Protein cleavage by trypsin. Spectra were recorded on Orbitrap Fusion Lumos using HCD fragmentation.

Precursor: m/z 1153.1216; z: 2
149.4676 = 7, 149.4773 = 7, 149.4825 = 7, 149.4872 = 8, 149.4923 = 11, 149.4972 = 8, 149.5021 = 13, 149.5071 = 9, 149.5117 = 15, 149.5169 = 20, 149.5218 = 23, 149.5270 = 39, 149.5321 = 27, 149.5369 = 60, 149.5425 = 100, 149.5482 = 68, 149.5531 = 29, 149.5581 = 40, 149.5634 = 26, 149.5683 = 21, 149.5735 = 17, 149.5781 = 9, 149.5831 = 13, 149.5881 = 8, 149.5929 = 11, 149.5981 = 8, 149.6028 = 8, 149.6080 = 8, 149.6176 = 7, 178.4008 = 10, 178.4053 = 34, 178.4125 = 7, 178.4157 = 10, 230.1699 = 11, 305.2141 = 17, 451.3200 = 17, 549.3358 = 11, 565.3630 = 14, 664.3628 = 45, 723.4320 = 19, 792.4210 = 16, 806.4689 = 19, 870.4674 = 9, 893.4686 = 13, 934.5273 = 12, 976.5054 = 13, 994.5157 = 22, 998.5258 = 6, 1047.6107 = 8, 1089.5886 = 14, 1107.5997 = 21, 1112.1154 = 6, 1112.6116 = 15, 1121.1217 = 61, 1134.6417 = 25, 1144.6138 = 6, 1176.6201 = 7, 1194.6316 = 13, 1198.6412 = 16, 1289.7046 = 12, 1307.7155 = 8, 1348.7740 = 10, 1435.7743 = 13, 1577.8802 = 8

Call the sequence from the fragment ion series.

The neutral mass calculated from the precursor m/z 1153.1216 and charge 2+ is 2304.229 Da.

Series: y; read from: C-terminus; start: water plus a proton (19.018):
y1 451.3200: +432.3022 = K(+304.21)
y2 565.3630: +114.0430 = N
y4 723.4320: +158.0690 = possibly A + S, or G + T (order not shown)
y5 870.4674: +147.0354 = M(+15.99)
y6 998.5258: +128.0584 = Q
y8 1198.6412: +200.1154 = possibly L/I + S, or T + V (order not shown)
MH+ - last y ion: 1106.59 = a stretch of undetermined residues

b series | from N-terminus | start H+ (1.007):
b2 549.3358: +548.3285 = possibly F + P, or L/I + M, after taking off the terminal +304.21 (order not shown)
b3 664.3628: +115.0270 = D
b4 792.4210: +128.0582 = Q
b5 893.4686: +101.0476 = T
b6 994.5157: +101.0471 = T
b7 1107.5997: +113.0840 = L/I
b8 1194.6316: +87.0319 = S
b9 1307.7155: +113.0839 = L/I
b10 1435.7743: +128.0588 = Q

Putting the steps together: (548.3285 Da)DQTTLSLQM(ox)(158.0690 Da)NK(tmtpro). This is not a full sequence. L stands for leucine or isoleucine, which have the same mass.

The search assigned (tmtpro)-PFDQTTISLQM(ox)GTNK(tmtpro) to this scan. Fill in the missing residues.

548.3285: (tmtpro)-PF, 548.328 by calculation
158.0690: GT, 158.069 by calculation
Total: 2304.228 Da calculated, 2304.229 Da from the precursor.

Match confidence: firm
Assigned peaks: whole tag at 305.2141; y1 at 451.3200; b2 at 549.3358; y2 at 565.3630; b3 at 664.3628; y4 at 723.4320; b4 at 792.4210; y5-CH4SO at 806.4689; y5 at 870.4674; b5 at 893.4686; y6-CH4SO at 934.5273; b6-H2O at 976.5054; b6 at 994.5157; y6 at 998.5258; y7-CH4SO at 1047.6107; b7-H2O at 1089.5886; b7 at 1107.5997; precursor-CH4SO 2+ at 1121.1217; y8-CH4SO at 1134.6417; precursor-NH3 2+ at 1144.6138; b8-H2O at 1176.6201; b8 at 1194.6316; y8 at 1198.6412; b9-H2O at 1289.7046; b9 at 1307.7155; y10-CH4SO at 1348.7740; b10 at 1435.7743; y12-CH4SO at 1577.8802